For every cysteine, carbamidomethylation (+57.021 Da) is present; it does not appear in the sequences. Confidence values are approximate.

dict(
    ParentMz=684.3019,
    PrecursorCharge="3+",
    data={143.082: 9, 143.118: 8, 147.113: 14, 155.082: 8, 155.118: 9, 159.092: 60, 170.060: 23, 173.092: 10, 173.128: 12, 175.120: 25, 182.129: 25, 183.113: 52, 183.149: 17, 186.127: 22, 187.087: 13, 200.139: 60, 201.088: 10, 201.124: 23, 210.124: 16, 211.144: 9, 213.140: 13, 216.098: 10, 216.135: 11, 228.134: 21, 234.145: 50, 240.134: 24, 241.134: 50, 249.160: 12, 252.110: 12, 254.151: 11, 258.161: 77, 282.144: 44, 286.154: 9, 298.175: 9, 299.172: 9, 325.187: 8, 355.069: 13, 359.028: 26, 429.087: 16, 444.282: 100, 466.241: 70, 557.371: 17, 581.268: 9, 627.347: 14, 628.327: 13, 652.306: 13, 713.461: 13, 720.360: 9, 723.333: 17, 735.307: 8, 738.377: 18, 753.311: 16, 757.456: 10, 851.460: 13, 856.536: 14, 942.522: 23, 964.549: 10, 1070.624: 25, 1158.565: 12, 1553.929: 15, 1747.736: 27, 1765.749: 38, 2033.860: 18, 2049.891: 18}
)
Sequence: WVGSVNELNAGYAADGYAR + a calcium ion in place of two protons (+37.947 Da) (site open)
Certainty: low, 40%
Other contenders: anything else [low, 60%]
Annotated peaks:
159.092,immonium W
175.120,y1
258.161,a2
286.154,b2
299.172,LNA internal
466.241,y4
581.268,y5
652.306,y6
1747.736,y17-H2O
1765.749,y17

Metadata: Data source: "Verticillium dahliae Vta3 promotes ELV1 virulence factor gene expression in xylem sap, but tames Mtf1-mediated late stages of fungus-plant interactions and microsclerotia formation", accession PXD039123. In terms of species, the sample is from Verticillium dahliae JR2. The sample: strain: JR2; material: mycelium; medium: potato dextrose medium; time: 5 days growth; extract: GFP-Trap pull-down eluate. Proteins were proteolysed with trypsin. MS/MS acquired on Q Exactive HF. Fragments with a clear isotope pattern were recalculated as singly charged ions.